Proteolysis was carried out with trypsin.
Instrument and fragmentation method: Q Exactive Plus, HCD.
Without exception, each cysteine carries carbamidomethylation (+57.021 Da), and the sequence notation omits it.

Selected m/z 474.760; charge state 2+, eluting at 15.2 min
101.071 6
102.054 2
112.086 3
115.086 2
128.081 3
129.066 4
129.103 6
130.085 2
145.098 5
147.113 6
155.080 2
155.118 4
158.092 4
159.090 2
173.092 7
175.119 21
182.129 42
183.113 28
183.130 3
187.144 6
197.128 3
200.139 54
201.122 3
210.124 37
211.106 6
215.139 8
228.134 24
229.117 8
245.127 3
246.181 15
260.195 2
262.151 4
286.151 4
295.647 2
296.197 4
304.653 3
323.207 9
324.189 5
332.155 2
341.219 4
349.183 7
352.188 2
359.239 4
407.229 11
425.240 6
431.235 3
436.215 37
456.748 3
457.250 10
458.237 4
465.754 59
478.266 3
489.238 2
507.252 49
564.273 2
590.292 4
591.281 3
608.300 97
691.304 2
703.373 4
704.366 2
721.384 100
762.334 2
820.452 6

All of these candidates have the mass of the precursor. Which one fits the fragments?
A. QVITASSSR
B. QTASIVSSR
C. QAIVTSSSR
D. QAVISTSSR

A, which is QVITASSSR. Totals of matched b and y ions: 11 for A, 4 for B, 5 for C and 4 for D.

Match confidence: high, 99%
Explained peaks: 721.38 = y7 | 608.30 = y6 | 465.75 = parent-H2O 2+ | 200.14 = a2 | 507.25 = y5 | 210.12 = b2-H2O | 436.22 = y4 | 228.13 = b2 | 175.12 = y1 | 323.21 = b3-H2O | 215.14 = internal-IT | 349.18 = y3 | 173.09 = internal-TA | 187.14 = internal-IT-CO | 820.45 = y8 | 101.07 = a1 | 211.11 = b2-NH3 | 425.24 = b4-NH3 | 324.19 = b3-NH3 | 145.10 = internal-TA-CO | 590.29 = y6-H2O | 158.09 = y1-NH3 | 341.22 = b3 | 703.37 = y7-H2O | 262.15 = y2 | 197.13 = internal-IT-H2O | 245.13 = y2-NH3 | 112.09 = R-NH3 immonium | 304.65 = y6 2+ | 295.65 = y6-H2O 2+ | 352.19 = y7-H2O 2+ | 155.08 = internal-TA-H2O | 489.24 = y5-H2O | 332.16 = y3-NH3